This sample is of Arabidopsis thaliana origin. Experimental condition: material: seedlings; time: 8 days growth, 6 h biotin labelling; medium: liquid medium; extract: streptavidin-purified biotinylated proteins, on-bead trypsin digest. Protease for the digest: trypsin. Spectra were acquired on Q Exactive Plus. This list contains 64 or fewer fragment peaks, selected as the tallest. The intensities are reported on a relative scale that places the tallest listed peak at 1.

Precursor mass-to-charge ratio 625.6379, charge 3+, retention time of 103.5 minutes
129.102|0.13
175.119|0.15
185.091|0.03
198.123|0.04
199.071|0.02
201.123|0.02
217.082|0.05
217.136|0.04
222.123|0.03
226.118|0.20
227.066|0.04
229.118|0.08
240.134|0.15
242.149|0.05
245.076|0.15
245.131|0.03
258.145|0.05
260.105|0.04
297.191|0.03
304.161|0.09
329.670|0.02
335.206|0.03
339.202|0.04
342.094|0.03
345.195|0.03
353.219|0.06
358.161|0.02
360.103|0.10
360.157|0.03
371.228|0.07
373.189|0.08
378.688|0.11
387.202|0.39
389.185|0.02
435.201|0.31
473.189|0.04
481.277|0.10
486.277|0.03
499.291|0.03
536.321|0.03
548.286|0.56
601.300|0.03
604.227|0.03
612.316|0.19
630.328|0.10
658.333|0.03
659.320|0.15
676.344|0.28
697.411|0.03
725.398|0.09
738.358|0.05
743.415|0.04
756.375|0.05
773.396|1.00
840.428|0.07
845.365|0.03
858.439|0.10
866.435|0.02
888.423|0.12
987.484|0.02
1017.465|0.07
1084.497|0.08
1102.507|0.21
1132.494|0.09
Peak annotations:
175.119,y1 +R
304.161,y2 +E
435.201,y3 +M
548.286,y4 +L
676.344,y5 +Q
773.396,y6 +P
387.202,y6^2+
888.423,y7 +D
1017.465,y8 +E
1132.494,y9 +D
258.145,b2 +EK
371.228,b3 +L
499.291,b5 +GA
630.328,b6 +M
743.415,b7 +L
858.439,b8 +D
987.484,b9 +E
1102.507,b10 +D
658.333,y5-H2O
659.320,y5-NH3
329.670,y5-H2O^2+
756.375,y6-NH3
378.688,y6-NH3^2+
240.134,b2-H2O
353.219,b3-H2O
481.277,b5-H2O
612.316,b6-H2O
725.398,b7-H2O
840.428,b8-H2O
1084.497,b10-H2O
198.123,internal PQ-CO
201.123,internal LD-CO
217.082,internal DE-CO
217.136,internal ML-CO
226.118,internal PQ
227.066,internal DE-H2O
229.118,internal LD
242.149,internal QL
245.076,internal DE
245.131,internal ML
260.105,internal GAM
339.202,internal PQL
342.094,internal DED-H2O
358.161,internal LDE
360.103,internal DED
360.157,internal MLD
373.189,internal QLM
473.189,internal LDED
First choice: EKLGAMLDEDPQLMER
Probability correct: 99%
Matched intensity: 91%
Bonds covered: 13 of 15
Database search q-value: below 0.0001
From protein: Phragmoplastin DRP1C (DRP1C, Q8LF21)
Protein's organism: Arabidopsis thaliana